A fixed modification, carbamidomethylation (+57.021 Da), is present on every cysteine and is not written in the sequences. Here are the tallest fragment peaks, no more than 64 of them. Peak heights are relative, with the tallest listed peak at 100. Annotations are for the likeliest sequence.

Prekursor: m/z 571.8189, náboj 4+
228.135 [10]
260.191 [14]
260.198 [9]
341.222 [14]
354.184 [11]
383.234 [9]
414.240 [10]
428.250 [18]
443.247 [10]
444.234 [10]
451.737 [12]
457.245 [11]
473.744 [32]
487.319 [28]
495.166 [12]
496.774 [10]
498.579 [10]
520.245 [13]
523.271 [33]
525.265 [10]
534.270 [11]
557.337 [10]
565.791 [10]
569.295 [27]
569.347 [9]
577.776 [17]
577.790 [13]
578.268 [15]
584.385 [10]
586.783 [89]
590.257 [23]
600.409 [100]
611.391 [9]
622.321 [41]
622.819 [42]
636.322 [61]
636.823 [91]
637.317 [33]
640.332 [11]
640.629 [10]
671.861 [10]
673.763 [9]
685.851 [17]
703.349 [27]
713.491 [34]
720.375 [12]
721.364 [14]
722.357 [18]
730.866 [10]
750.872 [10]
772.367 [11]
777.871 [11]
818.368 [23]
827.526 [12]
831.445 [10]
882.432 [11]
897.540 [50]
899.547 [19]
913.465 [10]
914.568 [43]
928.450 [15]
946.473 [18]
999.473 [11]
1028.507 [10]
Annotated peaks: [(260.20, "y2"), (487.32, "y4"), (600.41, "y5"), (713.49, "y6"), (827.53, "y7"), (914.57, "y8"), (590.26, "b5"), (703.35, "b6"), (831.45, "b7"), (946.47, "b8"), (473.74, "b8++"), (586.78, "b10++"), (636.32, "b11++"), (685.85, "b12++"), (897.54, "y8-NH3"), (928.45, "b8-H2O"), (577.78, "b10-H2O++"), (578.27, "b10-NH3++"), (720.38, "b13-H2O++"), (777.87, "b14-NH3++"), (228.14, "NI internal"), (428.25, "SNIL internal"), (636.82, "b11++ iso1")]
Best match: KSVDCLKDPEVVSNILNILK (99%)
Modifications: only the fixed ones; Calculated mass: 2283.2508 Da; Share of listed intensity explained: 56%; Bonds covered: 12 of 19; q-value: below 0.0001; Measured neutral mass: 2283.246 Da

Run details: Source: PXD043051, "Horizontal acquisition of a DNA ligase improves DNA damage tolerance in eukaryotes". This one is from Adineta vaga. The sample: material: whole animal soluble protein extract. The sample was digested using trypsin. The instrument used was timsTOF Pro.